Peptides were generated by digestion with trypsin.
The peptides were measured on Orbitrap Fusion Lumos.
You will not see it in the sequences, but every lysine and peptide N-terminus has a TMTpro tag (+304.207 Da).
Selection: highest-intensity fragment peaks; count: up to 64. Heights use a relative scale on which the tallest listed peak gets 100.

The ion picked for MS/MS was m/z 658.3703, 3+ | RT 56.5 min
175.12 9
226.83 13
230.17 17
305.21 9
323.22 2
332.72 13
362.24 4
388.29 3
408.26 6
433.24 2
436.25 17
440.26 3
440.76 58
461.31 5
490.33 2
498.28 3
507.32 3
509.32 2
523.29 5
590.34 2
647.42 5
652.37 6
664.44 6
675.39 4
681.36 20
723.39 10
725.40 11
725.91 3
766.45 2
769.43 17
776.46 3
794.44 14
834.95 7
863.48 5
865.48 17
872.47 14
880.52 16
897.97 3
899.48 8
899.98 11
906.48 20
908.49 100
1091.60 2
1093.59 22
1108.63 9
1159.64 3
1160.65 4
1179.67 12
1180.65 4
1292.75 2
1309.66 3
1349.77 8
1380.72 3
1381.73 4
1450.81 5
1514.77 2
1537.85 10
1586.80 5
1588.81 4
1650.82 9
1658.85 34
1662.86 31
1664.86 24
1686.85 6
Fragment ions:
175.12	y1 +R
664.44	y3 +GK
332.72	y3²⁺
880.52	y5 +SE
440.76	y5²⁺
498.28	y6²⁺ +D
1108.63	y7 +L
1179.67	y8 +A
590.34	y8²⁺
1292.75	y9 +L
1349.77	y10 +G
675.39	y10²⁺
1450.81	y11 +T
725.91	y11²⁺
1537.85	y12 +S
769.43	y12²⁺
436.25	b1 +M
523.29	b2 +S
681.36	b4 +TG
794.44	b5 +L
865.48	b6 +A
1093.59	b8 +LD
1309.66	b10 +SE
647.42	y3-NH3
776.46	y4-NH3
1091.60	y7-NH3
408.26	a1
766.45	a5
652.37	p-H2O³⁺
490.33	internal GK
305.21	tag ion
Proposed sequence: MSTGLALDSEGKR
Certainty: 0.99
Error: -0.9 ppm; Backbone bonds with an ion: 10 of 12